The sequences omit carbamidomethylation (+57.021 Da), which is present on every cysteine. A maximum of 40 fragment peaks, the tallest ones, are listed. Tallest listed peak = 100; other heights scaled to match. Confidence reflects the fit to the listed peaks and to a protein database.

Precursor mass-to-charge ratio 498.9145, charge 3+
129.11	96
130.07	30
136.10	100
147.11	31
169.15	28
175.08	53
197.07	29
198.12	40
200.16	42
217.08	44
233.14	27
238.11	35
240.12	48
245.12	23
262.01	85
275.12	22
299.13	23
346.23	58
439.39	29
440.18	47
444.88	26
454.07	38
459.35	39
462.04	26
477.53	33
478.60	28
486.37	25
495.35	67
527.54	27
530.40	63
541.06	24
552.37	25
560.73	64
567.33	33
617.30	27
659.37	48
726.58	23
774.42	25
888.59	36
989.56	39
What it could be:
1) GGM(ox)IMTNDEAIAKK (confidence 0.99)
Modified residues: oxidation on M3
Molecular formula: C61H107N17O22S2
Precursor error: -0.1 ppm
Intensity explained: 47%
Cleavages seen: 11 of 13
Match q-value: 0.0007
From protein: Serine hydroxymethyltransferase (glyA, A0A7Y7QY00)
Position in protein: 246-259
Measured neutral mass: 1493.722 Da
Order not shown by the fragments: G1-M3
Peak annotations:
129.11 → y(1)-H2O
147.11 → y(1)
262.01 → b(3)
275.12 → y(2)
346.23 → y(3)
444.88 → y(8) 2+
459.35 → y(4)
486.37 → y(9)-H2O 2+
495.35 → y(9) 2+
530.40 → y(5)
560.73 → y(10) 2+
617.30 → y(11) 2+
659.37 → y(6)
774.42 → y(7)
888.59 → y(8)
989.56 → y(9)

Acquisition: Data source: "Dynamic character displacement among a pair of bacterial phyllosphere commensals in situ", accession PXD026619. Species in the dataset: Rhizobium sp. Leaf68 and Sphingomonas sp. Leaf257. Protease for the digest: trypsin. Note that the data were acquired on Orbitrap Fusion with HCD fragmentation. Fragment tolerance: 0.5 m/z.